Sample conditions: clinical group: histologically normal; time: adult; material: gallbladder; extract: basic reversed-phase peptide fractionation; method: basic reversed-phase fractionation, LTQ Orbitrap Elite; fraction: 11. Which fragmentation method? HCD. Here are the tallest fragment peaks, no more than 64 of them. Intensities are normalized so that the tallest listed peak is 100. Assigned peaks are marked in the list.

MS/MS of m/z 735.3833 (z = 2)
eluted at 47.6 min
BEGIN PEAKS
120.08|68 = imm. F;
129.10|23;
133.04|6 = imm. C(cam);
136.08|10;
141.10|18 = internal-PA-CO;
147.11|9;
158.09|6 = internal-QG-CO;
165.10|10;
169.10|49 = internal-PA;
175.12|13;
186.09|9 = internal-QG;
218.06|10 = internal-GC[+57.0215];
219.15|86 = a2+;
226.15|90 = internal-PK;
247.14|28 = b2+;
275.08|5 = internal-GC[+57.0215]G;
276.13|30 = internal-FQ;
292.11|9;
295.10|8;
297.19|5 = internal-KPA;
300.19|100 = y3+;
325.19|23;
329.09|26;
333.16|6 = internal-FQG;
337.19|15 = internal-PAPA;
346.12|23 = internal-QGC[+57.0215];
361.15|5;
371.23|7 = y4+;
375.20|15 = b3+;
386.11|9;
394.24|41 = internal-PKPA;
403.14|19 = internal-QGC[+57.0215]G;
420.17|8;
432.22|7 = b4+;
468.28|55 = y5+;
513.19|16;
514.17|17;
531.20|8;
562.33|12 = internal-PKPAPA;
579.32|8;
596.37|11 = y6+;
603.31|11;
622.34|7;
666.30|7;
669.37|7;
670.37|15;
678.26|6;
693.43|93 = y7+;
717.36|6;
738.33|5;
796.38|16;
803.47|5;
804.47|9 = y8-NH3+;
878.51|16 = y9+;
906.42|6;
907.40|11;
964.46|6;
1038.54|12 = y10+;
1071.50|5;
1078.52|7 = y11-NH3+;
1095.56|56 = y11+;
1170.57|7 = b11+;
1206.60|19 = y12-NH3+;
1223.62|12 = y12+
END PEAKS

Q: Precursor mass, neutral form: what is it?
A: 1468.752 Da. Working: subtract the proton mass 1.00728 from the m/z, then multiply by 2.

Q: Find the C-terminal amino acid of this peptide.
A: L/I = leucine or isoleucine.

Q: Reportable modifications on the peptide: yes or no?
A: Yes, list carbamidomethylation on C5.

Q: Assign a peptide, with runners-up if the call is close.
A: VFQGC[+57.0215]GQPKPAPAL
Confidence in the match: 0.99

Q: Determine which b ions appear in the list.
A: b2, b3, b4 and b11.

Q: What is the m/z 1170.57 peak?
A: m/z 1170.57: b11+, the first 11 residues (VFQGCGQPKPA), charge 1+.

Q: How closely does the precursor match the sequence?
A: The theoretical m/z is 735.3821, which gives an error of +1.6 ppm.